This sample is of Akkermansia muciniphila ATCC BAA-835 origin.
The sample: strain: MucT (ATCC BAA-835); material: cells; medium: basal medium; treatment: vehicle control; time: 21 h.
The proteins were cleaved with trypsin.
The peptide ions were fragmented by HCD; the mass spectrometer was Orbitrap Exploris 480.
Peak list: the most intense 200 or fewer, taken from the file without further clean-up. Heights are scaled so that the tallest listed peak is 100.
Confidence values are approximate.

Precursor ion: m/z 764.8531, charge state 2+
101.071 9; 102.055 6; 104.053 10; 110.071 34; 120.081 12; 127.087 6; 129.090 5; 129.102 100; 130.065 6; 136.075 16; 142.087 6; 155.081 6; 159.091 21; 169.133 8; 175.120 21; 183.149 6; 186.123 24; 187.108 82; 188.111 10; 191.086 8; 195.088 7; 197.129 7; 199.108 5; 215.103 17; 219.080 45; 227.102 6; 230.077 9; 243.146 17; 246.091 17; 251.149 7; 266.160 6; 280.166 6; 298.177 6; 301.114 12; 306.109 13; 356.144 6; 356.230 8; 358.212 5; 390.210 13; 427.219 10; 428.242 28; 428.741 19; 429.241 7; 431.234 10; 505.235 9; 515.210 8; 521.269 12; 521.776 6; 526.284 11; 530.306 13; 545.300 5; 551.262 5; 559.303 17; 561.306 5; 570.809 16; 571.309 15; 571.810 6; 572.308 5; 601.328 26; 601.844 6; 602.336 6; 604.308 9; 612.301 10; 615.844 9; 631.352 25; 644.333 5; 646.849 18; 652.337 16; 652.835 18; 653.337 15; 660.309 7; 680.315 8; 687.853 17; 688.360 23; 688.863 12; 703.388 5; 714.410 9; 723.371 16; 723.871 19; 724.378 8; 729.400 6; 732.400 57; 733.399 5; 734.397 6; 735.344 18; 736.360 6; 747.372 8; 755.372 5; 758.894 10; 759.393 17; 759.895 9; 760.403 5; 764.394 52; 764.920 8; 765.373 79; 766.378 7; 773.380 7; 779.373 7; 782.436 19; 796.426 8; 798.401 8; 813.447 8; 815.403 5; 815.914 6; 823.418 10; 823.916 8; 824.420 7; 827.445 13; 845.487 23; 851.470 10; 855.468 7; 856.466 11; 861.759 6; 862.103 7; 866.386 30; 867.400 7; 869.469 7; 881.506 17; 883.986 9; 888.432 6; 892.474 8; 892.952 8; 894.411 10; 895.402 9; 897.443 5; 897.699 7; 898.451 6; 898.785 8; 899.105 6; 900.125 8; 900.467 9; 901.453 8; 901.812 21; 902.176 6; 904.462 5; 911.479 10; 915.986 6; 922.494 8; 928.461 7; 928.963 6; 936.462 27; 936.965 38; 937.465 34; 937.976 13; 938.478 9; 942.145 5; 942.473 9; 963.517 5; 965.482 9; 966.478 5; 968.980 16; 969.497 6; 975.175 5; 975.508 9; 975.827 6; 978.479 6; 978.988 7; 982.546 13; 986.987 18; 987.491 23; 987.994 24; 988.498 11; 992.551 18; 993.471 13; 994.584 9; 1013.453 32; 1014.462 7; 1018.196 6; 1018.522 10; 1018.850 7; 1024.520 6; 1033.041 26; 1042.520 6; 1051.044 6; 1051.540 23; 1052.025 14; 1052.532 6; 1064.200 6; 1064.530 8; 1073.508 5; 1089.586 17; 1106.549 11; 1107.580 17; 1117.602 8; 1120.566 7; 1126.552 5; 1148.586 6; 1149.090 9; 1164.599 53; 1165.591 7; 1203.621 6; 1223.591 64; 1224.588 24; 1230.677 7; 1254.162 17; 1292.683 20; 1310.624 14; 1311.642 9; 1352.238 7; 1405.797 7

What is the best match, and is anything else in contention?
M[+15.9949]ASPLFMMVDSGAR (99%)

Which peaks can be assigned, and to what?
y(11)+ = 1223.591, b(2)+ = 219.080, y(9)+ = 1013.453, y(8)+ = 866.386, y(11)+ isotope = 1224.588, y(1)+ = 175.120, y(7)+ = 735.344, y(12)+ = 1310.624, y(4)+ = 390.210, b(3)+ = 306.109, imm. F = 120.081, imm. M = 104.053, y(11)++ = 612.301, y(5)+ = 505.235, y(6)+ = 604.308, a(2)+ = 191.086, y(9)+ isotope = 1014.462, b(2)-CH4SO+ = 155.081

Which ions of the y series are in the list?
y1, y4, y5, y6, y7, y8, y9, y11 and y12.

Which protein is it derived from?
DNA-directed RNA polymerase subunit beta' (rpoC, B2UQY1), residues 720 to 733.

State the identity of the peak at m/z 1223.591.
The peak at m/z 1223.591 comes from y(11)+, that is, the last 11 residues (PLFMMVDSGAR), charge 1+.

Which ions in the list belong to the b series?
b2 and b3.